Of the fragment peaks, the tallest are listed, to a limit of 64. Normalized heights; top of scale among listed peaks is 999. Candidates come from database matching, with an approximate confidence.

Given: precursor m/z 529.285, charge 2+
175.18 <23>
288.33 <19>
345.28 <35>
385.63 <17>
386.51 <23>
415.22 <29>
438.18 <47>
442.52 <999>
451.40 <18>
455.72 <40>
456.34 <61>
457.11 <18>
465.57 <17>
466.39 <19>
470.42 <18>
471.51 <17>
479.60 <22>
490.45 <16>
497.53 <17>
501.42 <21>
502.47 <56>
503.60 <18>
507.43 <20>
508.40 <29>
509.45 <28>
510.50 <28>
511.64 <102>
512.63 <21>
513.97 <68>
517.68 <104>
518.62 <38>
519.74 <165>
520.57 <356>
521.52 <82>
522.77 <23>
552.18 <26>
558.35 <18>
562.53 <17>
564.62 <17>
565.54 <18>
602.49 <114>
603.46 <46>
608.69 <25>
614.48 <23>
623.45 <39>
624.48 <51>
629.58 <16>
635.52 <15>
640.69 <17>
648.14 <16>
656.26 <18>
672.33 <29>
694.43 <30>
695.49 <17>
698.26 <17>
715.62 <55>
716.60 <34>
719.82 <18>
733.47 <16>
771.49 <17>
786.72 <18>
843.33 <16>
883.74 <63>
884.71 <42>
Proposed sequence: SSPALANEIR
Estimated confidence: 99%
Alternative assignments: n/a
Chemical formula: C44H76N14O16
Bonds covered: 3 of 9
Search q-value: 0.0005
Precursor neutral mass: 1056.555 Da
Explained peaks:
mz,ion
602.49,y5
715.62,y6
442.52,y8^2
456.34,b5
623.45,b7-H2O
624.48,b7-NH3
520.57,precursor-H2O^2
603.46,y5 iso1

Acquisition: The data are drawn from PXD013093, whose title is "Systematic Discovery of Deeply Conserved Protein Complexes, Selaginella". The analysed material came from Selaginella moellendorffii. Conditions of this sample: run type: fraction series; material: green tissue; extract: native protein extract, size exclusion chromatography; fraction: SEC fraction 06. The protease here was trypsin. The instrument used was Orbitrap Fusion Lumos. Fragment masses are of low resolution, good to about 0.5 m/z.